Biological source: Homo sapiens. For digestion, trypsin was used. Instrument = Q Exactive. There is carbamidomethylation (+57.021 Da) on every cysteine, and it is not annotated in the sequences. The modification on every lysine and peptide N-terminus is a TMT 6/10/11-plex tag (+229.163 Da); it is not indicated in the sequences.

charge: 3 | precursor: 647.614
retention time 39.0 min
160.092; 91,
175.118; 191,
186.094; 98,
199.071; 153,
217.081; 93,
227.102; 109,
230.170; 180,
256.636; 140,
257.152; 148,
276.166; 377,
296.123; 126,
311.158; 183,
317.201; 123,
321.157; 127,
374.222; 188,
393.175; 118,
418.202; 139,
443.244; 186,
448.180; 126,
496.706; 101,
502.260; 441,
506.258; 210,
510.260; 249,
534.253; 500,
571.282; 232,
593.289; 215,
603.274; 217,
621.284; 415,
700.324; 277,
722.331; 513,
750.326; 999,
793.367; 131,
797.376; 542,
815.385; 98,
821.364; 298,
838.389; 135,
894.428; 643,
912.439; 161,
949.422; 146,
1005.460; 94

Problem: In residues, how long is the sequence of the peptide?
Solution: Length: 15 residues.

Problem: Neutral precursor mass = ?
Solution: 1939.820 Da, which is the difference m/z − 1.00728 multiplied by 3.

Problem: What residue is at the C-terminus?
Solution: Arginine, symbol R.

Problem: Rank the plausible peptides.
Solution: SGCSEAQPPES(+79.97)PETR 99%

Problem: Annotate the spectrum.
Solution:
750.326,b(5)
894.428,y(8)-H3PO4
797.376,y(7)-H3PO4
722.331,a(5)
534.253,b(3)
502.260,y(4)
621.284,b(4)
276.166,y(2)
821.364,b(6)
700.324,y(6)-H3PO4
571.282,y(5)-H3PO4
603.274,b(4)-H2O
593.289,a(4)
506.258,a(3)
175.118,y(1)
374.222,b(2)
230.170,whole tag
199.071,int. SE-H2O
949.422,b(7)
793.367,a(6)
448.180,y(7) 2+
317.201,b(1)
227.102,int. PE
496.706,y(8) 2+
217.081,int. SE

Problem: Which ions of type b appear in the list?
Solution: b1, b2, b3, b4, b5, b6 and b7.